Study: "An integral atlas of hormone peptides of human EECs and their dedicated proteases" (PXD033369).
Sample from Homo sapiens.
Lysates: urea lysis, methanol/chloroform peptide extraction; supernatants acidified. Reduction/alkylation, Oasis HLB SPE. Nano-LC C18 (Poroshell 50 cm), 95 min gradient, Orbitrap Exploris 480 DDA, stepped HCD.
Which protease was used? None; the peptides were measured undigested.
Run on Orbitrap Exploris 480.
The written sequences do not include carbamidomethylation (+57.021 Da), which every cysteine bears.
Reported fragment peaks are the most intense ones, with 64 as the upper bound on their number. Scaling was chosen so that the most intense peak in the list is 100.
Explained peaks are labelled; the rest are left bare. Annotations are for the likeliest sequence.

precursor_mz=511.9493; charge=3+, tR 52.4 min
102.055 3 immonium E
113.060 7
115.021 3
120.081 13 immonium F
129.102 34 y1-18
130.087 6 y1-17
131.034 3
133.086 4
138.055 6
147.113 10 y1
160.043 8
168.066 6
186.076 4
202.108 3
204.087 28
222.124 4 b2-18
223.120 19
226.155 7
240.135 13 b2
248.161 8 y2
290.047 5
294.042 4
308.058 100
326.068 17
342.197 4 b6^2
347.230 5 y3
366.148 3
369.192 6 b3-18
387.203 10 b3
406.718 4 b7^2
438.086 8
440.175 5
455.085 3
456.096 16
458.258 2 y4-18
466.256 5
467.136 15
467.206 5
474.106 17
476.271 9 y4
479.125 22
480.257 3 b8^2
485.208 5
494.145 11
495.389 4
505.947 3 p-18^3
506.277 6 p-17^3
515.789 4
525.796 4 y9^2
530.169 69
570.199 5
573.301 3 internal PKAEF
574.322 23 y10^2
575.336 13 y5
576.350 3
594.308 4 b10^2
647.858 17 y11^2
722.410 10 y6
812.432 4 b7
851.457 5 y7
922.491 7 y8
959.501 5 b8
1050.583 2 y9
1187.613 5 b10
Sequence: (-17.03)-QKFPKAEFVEVTK - 99%
Molecular formula: C73H112N16O20
Calculated mass: 1532.8239 Da
Order not fixed by the main ion series: Q1-K2